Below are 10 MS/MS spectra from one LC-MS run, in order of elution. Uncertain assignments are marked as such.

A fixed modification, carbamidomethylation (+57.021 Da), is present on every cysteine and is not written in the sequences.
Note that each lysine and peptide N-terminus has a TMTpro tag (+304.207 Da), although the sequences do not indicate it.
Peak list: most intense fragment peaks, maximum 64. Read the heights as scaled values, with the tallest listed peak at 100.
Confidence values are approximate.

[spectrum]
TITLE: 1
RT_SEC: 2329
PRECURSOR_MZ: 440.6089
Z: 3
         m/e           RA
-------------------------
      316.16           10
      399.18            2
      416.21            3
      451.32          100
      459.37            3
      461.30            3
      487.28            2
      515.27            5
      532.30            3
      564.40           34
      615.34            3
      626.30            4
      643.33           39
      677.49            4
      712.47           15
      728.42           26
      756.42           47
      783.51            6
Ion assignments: none made
Peptide call: no peptide assigned

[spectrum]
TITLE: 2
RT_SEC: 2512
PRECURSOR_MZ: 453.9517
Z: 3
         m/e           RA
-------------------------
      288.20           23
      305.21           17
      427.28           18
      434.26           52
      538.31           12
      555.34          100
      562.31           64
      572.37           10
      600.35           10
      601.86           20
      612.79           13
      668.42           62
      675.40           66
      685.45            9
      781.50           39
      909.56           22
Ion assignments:
* 288.20 = y(2)
* 572.37 = y(4)
* 685.45 = y(5)
* 434.26 = b(1)
* 562.31 = b(2)
* 675.40 = b(3)
* 427.28 = y(3)-NH3
* 555.34 = y(4)-NH3
* 668.42 = y(5)-NH3
* 781.50 = y(6)-NH3
* 909.56 = y(7)-NH3
* 305.21 = intact tag
Peptide call: EQLIQRLR
P(correct): 90%
Chemical formula: C53[13C]7H107N17[15N]2O16 | Explained intensity: 90% | Order taken from the database: Q5-R6, L7-R8

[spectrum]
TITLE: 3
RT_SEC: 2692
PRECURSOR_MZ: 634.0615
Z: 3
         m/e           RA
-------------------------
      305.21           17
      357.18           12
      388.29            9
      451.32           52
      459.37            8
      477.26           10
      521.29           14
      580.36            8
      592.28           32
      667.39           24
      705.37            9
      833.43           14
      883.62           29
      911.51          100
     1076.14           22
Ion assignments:
* 451.32 = y(1)
* 883.62 = y(2)
* 477.26 = b(2)
* 592.28 = b(3)
* 705.37 = b(4)
* 833.43 = b(5)
* 357.18 = internal DLQ
* 305.21 = intact tag
Peptide call: GDDLQAIKK
P(correct): 95%
Chemical formula: C66[13C]21H149N15[15N]6O24 | Explained intensity: 49% | Order taken from the database: G1-D2, A6-I7

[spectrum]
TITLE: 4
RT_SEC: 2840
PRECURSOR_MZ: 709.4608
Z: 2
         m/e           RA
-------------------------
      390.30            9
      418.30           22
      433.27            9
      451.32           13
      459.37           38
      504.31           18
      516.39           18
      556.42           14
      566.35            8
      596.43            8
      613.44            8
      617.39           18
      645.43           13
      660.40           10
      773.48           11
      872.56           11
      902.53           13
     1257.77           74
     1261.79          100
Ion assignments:
* 451.32 = y(1)
* 418.30 = b(1)
* 645.43 = b(3)
* 773.48 = b(4)
* 390.30 = a(1)
Peptide call: LARQPPK
P(correct): 65%
Runners-up: something else (confidence 35%)

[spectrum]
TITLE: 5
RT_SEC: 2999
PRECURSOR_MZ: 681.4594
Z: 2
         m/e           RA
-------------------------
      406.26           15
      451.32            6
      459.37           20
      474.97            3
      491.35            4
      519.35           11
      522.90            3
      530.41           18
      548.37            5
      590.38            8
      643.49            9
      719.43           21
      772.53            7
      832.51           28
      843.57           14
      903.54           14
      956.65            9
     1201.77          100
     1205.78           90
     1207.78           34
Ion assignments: none made
Peptide call: no confident match

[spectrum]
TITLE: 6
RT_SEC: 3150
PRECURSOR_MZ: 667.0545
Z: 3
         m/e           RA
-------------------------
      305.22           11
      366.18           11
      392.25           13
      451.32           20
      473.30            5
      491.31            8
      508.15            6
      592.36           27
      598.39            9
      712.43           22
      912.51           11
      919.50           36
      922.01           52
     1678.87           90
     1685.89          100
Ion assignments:
* 451.32 = y(1)
* 598.39 = y(2)
* 712.43 = y(3)
* 912.51 = y(5)
* 392.25 = b(1)
* 491.31 = b(2)
* 592.36 = b(3)
* 473.30 = b(2)-H2O
* 305.22 = intact tag
Peptide call: SVTPERIAENFK
P(correct): 98%
Chemical formula: C77[13C]14H149N19[15N]4O26 | Explained intensity: 30% | Order taken from the database: P4-I7, A8-E9

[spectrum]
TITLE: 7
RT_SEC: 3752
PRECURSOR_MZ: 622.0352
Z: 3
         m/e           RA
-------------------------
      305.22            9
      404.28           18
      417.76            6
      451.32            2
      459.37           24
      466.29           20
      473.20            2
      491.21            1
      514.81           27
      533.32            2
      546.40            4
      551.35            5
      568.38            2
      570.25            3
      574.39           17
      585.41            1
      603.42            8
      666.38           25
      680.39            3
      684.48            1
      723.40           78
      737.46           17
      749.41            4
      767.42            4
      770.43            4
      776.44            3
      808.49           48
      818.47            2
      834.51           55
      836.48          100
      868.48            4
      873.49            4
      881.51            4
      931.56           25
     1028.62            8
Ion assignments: none made
Peptide call: unknown

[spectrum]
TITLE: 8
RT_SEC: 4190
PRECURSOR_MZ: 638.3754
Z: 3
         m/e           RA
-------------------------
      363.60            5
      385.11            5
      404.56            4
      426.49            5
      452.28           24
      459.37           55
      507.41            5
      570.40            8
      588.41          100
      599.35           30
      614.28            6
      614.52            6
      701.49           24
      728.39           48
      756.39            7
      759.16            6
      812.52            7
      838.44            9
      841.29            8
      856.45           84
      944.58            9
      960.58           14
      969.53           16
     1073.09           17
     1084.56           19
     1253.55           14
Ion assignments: none made
Peptide call: no peptide assigned

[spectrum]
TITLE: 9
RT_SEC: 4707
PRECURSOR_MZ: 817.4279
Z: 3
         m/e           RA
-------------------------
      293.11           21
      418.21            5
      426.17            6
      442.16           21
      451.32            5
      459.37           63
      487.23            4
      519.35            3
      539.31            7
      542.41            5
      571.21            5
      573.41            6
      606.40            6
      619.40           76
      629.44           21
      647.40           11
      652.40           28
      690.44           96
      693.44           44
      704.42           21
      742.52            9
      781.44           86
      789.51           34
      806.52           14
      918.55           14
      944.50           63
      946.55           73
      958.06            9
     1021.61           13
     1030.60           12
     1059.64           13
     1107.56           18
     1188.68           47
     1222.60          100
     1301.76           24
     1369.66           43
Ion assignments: none made
Peptide call: none found

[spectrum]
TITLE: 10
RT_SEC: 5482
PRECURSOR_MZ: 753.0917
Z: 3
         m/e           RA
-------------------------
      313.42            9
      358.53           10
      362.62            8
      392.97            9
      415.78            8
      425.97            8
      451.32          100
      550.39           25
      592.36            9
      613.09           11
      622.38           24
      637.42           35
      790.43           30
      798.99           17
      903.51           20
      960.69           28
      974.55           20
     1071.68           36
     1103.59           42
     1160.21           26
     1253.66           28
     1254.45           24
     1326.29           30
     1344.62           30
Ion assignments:
* 451.32 = y(1)
* 550.39 = y(2)
* 637.42 = y(3)
* 790.43 = b(4)
* 903.51 = b(5)
* 974.55 = b(6)
* 1103.59 = b(7)
Peptide call: DIEQIAEFLEQSVK
P(correct): 98%
Chemical formula: C89[13C]14H167N19[15N]4O32 | Explained intensity: 47% | Order taken from the database: D1-Q4, F8-Q11

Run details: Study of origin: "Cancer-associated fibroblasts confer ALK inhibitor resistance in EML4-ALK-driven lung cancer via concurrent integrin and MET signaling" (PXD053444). The sample was obtained from Homo sapiens. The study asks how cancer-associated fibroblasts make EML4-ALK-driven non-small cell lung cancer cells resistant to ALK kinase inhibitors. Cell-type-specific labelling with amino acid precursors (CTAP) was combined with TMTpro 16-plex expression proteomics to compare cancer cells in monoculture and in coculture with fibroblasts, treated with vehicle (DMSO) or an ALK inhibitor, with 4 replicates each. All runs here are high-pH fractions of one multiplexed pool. Sample conditions: run type: fraction series; extract: whole proteome (no phospho-enrichment); tmt channels: vehicle (DMSO) or ALK inhibitor (AL1), monoculture or coculture with fibroblasts, 4 replicates each; fraction: 17. Proteolysis: trypsin. Instrument: Q Exactive.